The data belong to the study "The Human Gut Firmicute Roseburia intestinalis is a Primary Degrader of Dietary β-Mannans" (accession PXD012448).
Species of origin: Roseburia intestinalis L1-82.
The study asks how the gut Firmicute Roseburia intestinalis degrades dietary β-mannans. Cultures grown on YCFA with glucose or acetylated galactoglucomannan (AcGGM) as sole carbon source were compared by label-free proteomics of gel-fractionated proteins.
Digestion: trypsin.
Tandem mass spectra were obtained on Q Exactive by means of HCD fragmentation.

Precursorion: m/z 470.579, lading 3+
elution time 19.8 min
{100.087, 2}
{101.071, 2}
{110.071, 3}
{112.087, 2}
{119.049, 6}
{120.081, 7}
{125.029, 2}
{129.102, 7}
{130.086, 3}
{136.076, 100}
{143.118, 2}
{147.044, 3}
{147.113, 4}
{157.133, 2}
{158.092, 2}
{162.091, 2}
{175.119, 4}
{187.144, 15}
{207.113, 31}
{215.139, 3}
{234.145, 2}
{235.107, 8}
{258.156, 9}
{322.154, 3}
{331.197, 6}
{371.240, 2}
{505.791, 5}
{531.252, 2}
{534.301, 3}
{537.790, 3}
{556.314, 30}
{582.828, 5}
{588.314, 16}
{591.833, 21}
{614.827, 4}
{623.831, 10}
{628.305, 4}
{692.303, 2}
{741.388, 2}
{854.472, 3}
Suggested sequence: YATLRLPSGEM[Oxidation]R
Match probability: 0.99
Other possibilities: nothing close
Mods: oxidation on M11 | Formula: C60H100N18O19S | Theoretical neutral mass: 1408.7133 Da | Intensity explained: 81% | Bonds covered: 6 of 11 | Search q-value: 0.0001 | Source protein: Large ribosomal subunit protein uL2 (rplB, A0AAQ2UFK4) | Location: 172-183 | Protein's organism: Roseburia intestinalis
Labelled peaks:
{100.087, 2} ?
{101.071, 2} ?
{110.071, 3} ?
{112.087, 2} immonium R-NH3
{119.049, 6} ?
{120.081, 7} ?
{125.029, 2} ?
{129.102, 7} ?
{130.086, 3} ?
{136.076, 100} immonium Y
{143.118, 2} ?
{147.044, 3} ?
{147.113, 4} ?
{157.133, 2} ?
{158.092, 2} y1-NH3
{162.091, 2} ?
{175.119, 4} y1
{187.144, 15} int. TL-CO
{207.113, 31} a2
{215.139, 3} int. TL
{234.145, 2} ?
{235.107, 8} b2
{258.156, 9} y2-CH4SO
{322.154, 3} y2
{331.197, 6} ?
{371.240, 2} int. TLR
{505.791, 5} y9-CH4SO++
{531.252, 2} y5-CH4SO
{534.301, 3} ?
{537.790, 3} y9++
{556.314, 30} y10-CH4SO++
{582.828, 5} ?
{588.314, 16} y10++
{591.833, 21} y11-CH4SO++
{614.827, 4} y11-H2O++
{623.831, 10} y11++
{628.305, 4} y6-CH4SO
{692.303, 2} y6
{741.388, 2} y7-CH4SO
{854.472, 3} ?